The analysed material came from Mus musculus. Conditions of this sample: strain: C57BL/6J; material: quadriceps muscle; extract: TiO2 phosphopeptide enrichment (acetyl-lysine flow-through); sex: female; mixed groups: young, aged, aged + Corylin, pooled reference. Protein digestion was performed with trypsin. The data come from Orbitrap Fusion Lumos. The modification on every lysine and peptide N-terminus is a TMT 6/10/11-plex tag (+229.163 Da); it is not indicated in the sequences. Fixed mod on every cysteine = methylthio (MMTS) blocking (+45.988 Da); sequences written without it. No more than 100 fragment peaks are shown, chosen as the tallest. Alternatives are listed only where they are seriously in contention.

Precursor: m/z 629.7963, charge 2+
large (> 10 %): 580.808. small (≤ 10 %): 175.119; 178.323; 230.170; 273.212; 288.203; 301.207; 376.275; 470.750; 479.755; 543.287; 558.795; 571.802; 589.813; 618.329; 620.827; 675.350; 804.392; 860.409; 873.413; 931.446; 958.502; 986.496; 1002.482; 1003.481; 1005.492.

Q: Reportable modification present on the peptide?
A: Yes, this peptide has phosphorylation on S7.

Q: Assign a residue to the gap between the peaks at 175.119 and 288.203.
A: A gap of 113.084 fits leucine or isoleucine (L/I), residue mass 113.084.

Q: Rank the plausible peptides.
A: ATSEGES(+79.97)LR (99%)

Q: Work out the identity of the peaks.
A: precursor-H3PO4²⁺ = 580.81, y1 = 175.12, tag ion = 230.17, b4 = 618.33, y2 = 288.20, b7-H3PO4 = 873.41, y5-H3PO4 = 543.29, y8-H3PO4 = 860.41, b8-H3PO4 = 986.50, b6 = 804.39, b5 = 675.35, b1 = 301.21, a1 = 273.21

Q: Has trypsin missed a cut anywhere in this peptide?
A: No, none.

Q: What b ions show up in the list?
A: b1, b4, b5 and b6.

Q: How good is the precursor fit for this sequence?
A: From the calculated m/z, 629.7975, an error of -1.9 ppm follows.

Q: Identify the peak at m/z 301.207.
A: m/z 301.207: b1, the first residue (A), charge 1+.